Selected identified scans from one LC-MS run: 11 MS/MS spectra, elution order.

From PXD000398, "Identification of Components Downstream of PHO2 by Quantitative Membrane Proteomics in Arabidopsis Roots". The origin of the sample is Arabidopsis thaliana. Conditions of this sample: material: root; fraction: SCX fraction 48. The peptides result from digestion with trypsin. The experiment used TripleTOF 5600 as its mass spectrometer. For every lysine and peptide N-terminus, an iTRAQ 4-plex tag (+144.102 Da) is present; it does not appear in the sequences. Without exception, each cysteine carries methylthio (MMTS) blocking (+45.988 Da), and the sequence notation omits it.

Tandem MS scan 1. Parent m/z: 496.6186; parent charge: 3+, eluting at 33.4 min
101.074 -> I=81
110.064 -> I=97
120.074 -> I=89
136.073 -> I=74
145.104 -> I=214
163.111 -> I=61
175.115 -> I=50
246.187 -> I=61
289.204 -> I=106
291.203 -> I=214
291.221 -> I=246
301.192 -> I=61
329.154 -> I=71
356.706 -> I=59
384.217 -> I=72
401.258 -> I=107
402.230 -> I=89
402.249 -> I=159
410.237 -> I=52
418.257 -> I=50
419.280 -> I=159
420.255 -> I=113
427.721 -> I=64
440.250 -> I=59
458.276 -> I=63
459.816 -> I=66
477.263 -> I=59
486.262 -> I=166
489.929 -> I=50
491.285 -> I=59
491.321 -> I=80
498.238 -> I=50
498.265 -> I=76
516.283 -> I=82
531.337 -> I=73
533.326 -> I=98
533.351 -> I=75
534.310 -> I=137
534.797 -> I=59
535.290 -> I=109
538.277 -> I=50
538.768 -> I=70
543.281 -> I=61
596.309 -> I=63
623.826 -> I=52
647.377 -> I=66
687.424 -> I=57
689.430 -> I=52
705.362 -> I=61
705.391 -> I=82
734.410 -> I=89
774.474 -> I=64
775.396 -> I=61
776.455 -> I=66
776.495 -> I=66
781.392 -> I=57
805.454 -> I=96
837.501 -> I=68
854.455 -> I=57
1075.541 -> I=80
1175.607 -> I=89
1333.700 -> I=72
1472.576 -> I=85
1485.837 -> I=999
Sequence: FHSPVSGVIEK, 90%
Mods: only the fixed ones; Mass error: -3.2 ppm; Matched intensity: 7%; Stretches of unproven order: F1-V5, G7-I9, E10-K11
Assigned peaks:
402.249	y2-H2O
420.255	y2
534.797	b9²⁺
689.430	y5
776.455	y6

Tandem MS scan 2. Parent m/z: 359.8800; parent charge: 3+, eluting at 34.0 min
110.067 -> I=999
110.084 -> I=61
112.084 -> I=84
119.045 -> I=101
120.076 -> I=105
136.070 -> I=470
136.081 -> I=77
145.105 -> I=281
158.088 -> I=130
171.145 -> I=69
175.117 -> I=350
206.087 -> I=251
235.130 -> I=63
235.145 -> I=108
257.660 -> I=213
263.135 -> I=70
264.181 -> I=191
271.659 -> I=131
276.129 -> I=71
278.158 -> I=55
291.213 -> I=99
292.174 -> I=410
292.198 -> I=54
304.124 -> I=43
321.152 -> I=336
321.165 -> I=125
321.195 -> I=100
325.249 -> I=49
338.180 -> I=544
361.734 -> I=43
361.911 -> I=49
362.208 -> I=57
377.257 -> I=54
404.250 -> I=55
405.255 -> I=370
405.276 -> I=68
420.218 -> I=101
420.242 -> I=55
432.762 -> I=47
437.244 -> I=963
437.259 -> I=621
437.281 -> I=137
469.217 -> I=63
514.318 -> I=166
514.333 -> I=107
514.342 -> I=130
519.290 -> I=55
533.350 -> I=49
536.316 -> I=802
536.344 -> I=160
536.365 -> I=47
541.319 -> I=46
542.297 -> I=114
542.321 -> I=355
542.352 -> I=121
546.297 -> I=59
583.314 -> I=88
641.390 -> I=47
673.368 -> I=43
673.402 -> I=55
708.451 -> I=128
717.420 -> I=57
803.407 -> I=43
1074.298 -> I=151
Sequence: FLHVVYR, 99%
Mods: only the fixed ones; Mass error: -6.6 ppm; Matched intensity: 56%; Stretches of unproven order: none
Assigned peaks:
110.067	imm(H)
112.084	imm(R-NH3)
158.088	y1-NH3
175.117	y1
263.135	int VY
264.181	a1
271.659	b3²⁺
292.174	b1
321.152	y2-NH3
321.195	b4²⁺
338.180	y2
361.734	b5-H2O²⁺
377.257	a2
405.255	b2
420.218	y3-NH3
437.244	y3
514.333	a3
519.290	y4-NH3
536.316	y4
542.321	b3
641.390	b4
673.368	y5

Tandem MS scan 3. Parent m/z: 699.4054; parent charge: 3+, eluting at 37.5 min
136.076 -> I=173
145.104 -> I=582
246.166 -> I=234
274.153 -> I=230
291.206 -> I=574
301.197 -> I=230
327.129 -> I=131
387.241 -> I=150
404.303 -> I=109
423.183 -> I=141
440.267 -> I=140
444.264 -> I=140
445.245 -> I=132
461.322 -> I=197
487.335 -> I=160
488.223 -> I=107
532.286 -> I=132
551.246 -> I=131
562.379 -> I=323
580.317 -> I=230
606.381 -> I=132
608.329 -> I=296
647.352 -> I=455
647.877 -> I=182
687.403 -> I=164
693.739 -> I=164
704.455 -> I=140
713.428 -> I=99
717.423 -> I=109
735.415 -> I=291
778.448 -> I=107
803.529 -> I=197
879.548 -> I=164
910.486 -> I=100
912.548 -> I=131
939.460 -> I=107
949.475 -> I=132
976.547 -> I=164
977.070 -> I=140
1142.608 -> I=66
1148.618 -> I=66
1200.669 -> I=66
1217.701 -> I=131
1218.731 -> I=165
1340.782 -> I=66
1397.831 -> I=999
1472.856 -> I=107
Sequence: ELGYKPTTDLQTGLK, 99%
Mods: only the fixed ones; Mass error: +2.5 ppm; Matched intensity: 30%; Stretches of unproven order: Y4-K5, P6-D9, L10-Q11, L14-K15
Assigned peaks:
136.076	imm(Y)
274.153	b1
387.241	b2
404.303	y2
440.267	b5²⁺
444.264	b3
461.322	y3
562.379	y4
606.381	int LGYK
647.352	b9²⁺
693.739	parent-NH3³⁺
803.529	y6
1200.669	y10-NH3
1217.701	y10
1472.856	y11-NH3

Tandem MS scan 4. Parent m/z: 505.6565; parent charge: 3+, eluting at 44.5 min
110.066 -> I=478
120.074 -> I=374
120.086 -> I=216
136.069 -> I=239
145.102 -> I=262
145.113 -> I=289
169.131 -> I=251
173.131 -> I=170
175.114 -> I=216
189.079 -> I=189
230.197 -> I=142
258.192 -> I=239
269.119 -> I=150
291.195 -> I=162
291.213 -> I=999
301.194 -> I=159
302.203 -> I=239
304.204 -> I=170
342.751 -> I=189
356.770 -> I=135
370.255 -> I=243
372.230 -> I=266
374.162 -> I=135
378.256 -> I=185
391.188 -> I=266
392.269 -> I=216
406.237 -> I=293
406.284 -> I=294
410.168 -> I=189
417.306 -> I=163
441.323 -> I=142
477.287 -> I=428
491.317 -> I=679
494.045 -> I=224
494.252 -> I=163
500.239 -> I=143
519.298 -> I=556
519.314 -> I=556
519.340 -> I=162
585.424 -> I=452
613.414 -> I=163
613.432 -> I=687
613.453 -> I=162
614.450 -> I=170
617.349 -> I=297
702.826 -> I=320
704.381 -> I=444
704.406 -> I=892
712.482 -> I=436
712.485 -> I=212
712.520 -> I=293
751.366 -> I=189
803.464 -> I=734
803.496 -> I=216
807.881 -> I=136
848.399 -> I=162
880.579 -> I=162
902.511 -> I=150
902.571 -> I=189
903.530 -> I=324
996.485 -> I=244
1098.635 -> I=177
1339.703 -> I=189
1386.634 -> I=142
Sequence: KPVVVSILSER, 98%
Mods: only the fixed ones; Mass error: +2.7 ppm; Matched intensity: 23%; Stretches of unproven order: P2-V3, S6-L8, S9-R11
Assigned peaks:
374.162	y3-NH3
391.188	y3
406.284	b5²⁺
417.306	b1
585.424	a3
613.432	b3
704.406	y6
712.485	b4
803.464	y7
880.579	b6-H2O
1098.635	y10

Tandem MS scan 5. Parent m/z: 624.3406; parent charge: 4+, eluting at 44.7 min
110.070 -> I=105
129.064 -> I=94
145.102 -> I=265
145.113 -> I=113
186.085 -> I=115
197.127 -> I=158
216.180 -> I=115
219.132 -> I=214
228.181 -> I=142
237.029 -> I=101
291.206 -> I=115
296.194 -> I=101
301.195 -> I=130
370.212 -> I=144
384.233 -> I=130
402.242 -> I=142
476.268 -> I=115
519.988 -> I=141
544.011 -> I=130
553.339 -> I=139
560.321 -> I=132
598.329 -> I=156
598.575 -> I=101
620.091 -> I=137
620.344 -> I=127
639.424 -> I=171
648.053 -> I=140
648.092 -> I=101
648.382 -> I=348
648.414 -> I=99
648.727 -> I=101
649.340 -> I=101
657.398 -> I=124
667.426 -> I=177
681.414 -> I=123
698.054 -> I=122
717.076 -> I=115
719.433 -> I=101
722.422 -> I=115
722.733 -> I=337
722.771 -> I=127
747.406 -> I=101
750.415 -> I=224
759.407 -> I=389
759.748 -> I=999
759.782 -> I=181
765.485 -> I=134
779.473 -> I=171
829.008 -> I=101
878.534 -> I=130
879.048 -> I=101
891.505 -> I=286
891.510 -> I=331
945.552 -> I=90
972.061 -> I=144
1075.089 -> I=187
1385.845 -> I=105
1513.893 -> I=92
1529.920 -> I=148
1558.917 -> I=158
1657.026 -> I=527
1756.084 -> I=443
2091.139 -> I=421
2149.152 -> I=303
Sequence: VGSSSGKPTKPVVVADCGQLS, 90%
Mods: only the fixed ones; Mass error: +1.5 ppm; Matched intensity: 42%; Stretches of unproven order: V1-G2, S3-K7, P8-K10, P11-V12, A15-D16, G18-Q19, L20-S21
Assigned peaks:
216.180	a1
219.132	y2
301.195	b2
519.988	b12³⁺
620.091	parent-NH3⁴⁺
620.344	parent-NH3⁴⁺ M+1
648.053	b16³⁺
667.426	int PTKPV
681.414	b10²⁺
759.407	b19³⁺
759.748	b19³⁺ M+1
779.473	b12²⁺
829.008	b13²⁺
878.534	b14²⁺
891.510	b7
1657.026	b13
1756.084	b14
2091.139	b17

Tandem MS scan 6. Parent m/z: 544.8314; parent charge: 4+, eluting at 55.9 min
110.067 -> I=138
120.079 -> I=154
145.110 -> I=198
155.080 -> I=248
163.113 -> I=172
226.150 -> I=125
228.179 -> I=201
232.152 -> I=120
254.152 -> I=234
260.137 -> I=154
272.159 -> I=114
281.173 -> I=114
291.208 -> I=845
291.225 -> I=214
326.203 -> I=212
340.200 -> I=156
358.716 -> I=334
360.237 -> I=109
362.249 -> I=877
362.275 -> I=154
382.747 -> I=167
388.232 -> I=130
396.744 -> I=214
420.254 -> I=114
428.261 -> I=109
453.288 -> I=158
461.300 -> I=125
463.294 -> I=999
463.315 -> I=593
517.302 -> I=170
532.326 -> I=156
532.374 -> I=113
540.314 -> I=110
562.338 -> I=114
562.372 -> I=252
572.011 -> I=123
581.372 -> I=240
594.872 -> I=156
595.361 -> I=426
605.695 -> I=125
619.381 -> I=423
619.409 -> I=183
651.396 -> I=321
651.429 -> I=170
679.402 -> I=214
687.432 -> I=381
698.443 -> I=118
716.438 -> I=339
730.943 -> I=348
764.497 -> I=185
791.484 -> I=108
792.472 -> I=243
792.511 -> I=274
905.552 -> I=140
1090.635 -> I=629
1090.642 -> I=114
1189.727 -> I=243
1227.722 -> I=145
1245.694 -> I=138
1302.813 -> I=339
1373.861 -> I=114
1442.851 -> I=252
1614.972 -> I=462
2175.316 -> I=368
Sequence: DKFLLQGVIASPGVTAK, 99%
Mods: only the fixed ones; Mass error: -1.3 ppm; Matched intensity: 53%; Stretches of unproven order: Q6-G7, A16-K17
Assigned peaks:
120.079	imm(F)
145.110	tag ion
155.080	int PG
232.152	y3²⁺
260.137	b1
272.159	int IAS
340.200	b3²⁺
362.249	y2
388.232	b4-NH3²⁺
396.744	b4²⁺
453.288	b5²⁺
463.294	y3
532.326	b2
562.372	y4
595.361	b8²⁺
619.381	y5
651.396	a3
679.402	b3
687.432	b10²⁺
698.443	y6-H2O
716.438	y6
730.943	b11²⁺
792.472	b4
905.552	b5
1090.642	b7
1189.727	b8
1302.813	b9
1373.861	b10
1442.851	b11-H2O
1614.972	b13

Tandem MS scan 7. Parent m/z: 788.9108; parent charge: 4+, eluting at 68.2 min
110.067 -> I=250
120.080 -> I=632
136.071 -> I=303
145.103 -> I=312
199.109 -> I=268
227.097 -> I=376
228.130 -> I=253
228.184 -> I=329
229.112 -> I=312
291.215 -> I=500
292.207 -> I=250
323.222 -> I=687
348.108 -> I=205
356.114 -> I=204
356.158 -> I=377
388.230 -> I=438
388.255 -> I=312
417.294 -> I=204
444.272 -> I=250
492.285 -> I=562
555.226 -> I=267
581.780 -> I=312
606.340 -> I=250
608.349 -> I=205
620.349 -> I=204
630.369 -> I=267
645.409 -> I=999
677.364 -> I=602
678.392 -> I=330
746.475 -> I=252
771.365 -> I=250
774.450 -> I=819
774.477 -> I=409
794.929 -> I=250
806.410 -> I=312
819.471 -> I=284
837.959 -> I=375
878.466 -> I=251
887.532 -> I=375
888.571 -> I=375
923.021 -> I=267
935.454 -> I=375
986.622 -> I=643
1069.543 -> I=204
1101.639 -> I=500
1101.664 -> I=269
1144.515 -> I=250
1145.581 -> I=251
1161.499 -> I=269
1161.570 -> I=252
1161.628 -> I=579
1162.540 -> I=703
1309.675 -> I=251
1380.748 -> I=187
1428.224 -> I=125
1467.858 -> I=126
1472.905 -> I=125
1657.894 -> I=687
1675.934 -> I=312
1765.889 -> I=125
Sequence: KIDEIVDSLNGDSVAFPEEEANSNK, 99%
Mods: only the fixed ones; Mass error: +8.1 ppm; Matched intensity: 40%; Stretches of unproven order: K1-D3, S8-S13, V14-F16, P17-E18, S23-N24
Assigned peaks:
120.080	imm(F)
291.215	y1
388.230	y2-NH3
444.272	b5²⁺
492.285	y3
606.340	y4
645.409	b3
677.364	y5
774.450	b4
806.410	y6
837.959	b13²⁺
878.466	b14-H2O²⁺
887.532	b5
935.454	y7
986.622	b6
1101.639	b7
1144.515	y9-NH3
1161.570	y9

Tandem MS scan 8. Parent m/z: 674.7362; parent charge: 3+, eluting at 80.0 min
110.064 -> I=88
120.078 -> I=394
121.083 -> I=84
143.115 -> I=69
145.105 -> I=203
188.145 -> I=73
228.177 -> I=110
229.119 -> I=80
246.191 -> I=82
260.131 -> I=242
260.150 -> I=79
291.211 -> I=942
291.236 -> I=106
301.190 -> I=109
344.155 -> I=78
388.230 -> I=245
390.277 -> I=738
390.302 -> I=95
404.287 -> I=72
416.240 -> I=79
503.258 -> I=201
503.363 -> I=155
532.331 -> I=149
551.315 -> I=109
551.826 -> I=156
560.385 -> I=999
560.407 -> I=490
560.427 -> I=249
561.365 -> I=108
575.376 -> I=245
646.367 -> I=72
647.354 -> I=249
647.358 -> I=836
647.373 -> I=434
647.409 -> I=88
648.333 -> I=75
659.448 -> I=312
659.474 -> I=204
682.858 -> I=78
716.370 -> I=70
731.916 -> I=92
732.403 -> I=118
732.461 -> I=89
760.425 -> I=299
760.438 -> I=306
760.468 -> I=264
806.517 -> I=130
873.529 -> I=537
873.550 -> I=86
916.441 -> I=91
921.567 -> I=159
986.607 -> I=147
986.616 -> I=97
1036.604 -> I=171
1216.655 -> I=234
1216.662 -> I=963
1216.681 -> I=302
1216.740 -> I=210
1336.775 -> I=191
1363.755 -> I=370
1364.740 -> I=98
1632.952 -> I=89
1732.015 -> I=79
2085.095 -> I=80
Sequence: DKDILLDDFVGIVK, 99%
Mods: only the fixed ones; Mass error: +4.6 ppm; Matched intensity: 54%; Stretches of unproven order: none
Assigned peaks:
229.119	int DI
260.131	b1
291.211	y1
388.230	int KD
390.277	y2
503.363	y3
532.331	b2
551.315	b7²⁺
560.385	y4
647.358	b3
659.448	y5
731.916	b10²⁺
760.425	b11²⁺
760.438	b4
806.517	y6
873.529	b5
921.567	y7
986.616	b6
1216.662	b8
1363.755	b9

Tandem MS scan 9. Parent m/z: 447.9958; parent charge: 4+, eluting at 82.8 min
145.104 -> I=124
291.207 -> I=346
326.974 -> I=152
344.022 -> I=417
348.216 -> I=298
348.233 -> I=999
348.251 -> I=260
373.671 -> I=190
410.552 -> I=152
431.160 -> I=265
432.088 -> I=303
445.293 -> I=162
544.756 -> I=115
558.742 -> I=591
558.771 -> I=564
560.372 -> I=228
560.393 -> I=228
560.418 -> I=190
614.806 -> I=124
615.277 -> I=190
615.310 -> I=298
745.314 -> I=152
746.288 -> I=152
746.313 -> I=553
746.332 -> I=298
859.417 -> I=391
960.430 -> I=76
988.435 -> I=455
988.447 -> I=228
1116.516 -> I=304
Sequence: HCLSDLEQILVGK, 99%
Mods: only the fixed ones; Mass error: +1.3 ppm; Matched intensity: 39%; Stretches of unproven order: H1-C2, L3-D5, L6-E7, L10-V11, G12-K13
Assigned peaks:
348.233	y2
431.160	b2
558.742	b8²⁺
560.393	y4
746.313	b5
988.435	b7
1116.516	b8

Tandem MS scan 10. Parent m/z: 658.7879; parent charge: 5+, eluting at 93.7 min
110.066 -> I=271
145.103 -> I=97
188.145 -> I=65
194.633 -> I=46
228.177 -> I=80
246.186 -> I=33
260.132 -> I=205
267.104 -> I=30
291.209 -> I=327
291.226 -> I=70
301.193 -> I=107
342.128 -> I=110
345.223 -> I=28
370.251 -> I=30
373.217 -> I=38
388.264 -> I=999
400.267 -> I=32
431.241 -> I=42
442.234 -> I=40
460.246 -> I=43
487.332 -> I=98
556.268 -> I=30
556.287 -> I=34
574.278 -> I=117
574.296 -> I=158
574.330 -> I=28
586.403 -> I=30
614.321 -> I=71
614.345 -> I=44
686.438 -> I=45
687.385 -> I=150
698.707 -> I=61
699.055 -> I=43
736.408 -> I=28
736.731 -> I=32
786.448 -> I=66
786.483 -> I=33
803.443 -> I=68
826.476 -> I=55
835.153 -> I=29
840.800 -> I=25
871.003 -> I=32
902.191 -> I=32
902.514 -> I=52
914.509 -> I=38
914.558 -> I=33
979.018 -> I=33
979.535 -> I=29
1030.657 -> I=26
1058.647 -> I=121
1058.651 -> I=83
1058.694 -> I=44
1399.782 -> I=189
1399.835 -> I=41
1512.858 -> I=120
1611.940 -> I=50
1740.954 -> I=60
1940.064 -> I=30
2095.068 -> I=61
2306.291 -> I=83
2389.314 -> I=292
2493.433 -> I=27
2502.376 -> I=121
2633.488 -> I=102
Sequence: DLSNLVKPEDIVESEHLVTLLAVVPK, 99%
Mods: only the fixed ones; Mass error: +3.7 ppm; Matched intensity: 65%; Stretches of unproven order: P8-D10, T19-L20
Assigned peaks:
260.132	b1
291.209	y1
342.128	int PED
345.223	a2
373.217	b2
388.264	y2
442.234	b3-H2O
460.246	b3
487.332	y3
556.287	b4-H2O
574.296	b4
586.403	y4
687.385	b5
698.707	b16³⁺
736.408	b17³⁺
786.448	b6
840.800	b20³⁺
914.509	b14²⁺
979.018	b15²⁺
1030.657	a7
1058.647	b7
1399.782	b10
1512.858	b11
1611.940	b12
1740.954	b13
2306.291	b18
2389.314	b19-H2O
2502.376	b20-H2O
2633.488	b21

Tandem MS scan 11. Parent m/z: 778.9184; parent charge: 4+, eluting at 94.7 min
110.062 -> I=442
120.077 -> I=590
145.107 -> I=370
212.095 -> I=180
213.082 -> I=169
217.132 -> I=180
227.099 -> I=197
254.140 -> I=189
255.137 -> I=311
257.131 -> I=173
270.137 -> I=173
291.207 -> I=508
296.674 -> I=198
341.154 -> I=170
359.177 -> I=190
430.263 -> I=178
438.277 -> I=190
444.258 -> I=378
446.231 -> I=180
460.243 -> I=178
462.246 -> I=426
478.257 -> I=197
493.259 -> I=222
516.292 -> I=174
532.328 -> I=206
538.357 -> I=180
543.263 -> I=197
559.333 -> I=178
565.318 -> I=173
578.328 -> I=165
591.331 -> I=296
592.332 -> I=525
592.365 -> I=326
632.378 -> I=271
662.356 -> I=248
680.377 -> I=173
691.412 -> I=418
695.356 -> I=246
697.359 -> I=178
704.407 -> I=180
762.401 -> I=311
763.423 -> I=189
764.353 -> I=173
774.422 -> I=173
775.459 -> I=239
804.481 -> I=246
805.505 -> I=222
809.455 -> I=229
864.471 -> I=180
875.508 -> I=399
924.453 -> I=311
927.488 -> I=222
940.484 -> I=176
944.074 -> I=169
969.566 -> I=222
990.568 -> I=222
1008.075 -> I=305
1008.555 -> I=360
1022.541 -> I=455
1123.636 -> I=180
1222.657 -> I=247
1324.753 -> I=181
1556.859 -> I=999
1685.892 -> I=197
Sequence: HPNVVLFM[+15.9949]GAVTRPPNFSILTEFLPR, 90%
Mods: oxidation on M8; Mass error: -11.8 ppm; Matched intensity: 24%; Stretches of unproven order: H1-N3, F7-M8, G9-I19, T21-E22, F23-R26
Assigned peaks:
296.674	b4²⁺
493.259	b3
532.328	y4
592.332	b4
691.412	b5
762.401	y6
774.422	parent-H2O⁴⁺
804.481	b6
875.508	y7
1008.075	y18²⁺
1556.859	parent²⁺